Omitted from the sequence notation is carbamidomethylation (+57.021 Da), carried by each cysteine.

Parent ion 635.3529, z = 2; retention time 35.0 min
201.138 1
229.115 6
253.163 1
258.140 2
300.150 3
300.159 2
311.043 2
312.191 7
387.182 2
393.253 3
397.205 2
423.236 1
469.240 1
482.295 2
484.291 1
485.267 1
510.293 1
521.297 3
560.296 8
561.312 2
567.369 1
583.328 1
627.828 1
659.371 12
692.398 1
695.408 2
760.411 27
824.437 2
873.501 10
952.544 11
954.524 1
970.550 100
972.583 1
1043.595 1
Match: (+27.99)-SLAPLTVGVQEK
Estimated confidence: 85%
Theoretical neutral mass: 1268.6976 Da; Mass error: -5.0 ppm; Organism: Mus musculus; Neutral mass: 1268.691 Da
Identified fragments: {"b2": 229.115, "y2-H2O": 258.140, "b3": 300.159, "int(PLT)": 312.191, "y3-NH3": 387.182, "b4": 397.205, "a5": 482.295, "y4-H2O": 485.267, "b5": 510.293, "y10^2+": 521.297, "y5": 560.296, "y6": 659.371, "b7-H2O": 692.398, "y7": 760.411, "y8": 873.501, "y9-H2O": 952.544, "y9": 970.550}

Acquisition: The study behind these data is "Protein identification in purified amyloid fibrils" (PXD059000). Sample from Mus musculus. The study builds a transgenic mouse model expressing a human amyloidogenic immunoglobulin light chain that develops cardiac AL amyloidosis after seeding. Amyloid fibrils were purified from the heart of an affected transgenic mouse and their protein content identified by mass spectrometry. Recorded for this sample: health: AL amyloidosis; material: heart; extract: purified amyloid fibrils. The peptides result from digestion with trypsin. Data acquired on timsTOF Pro 2.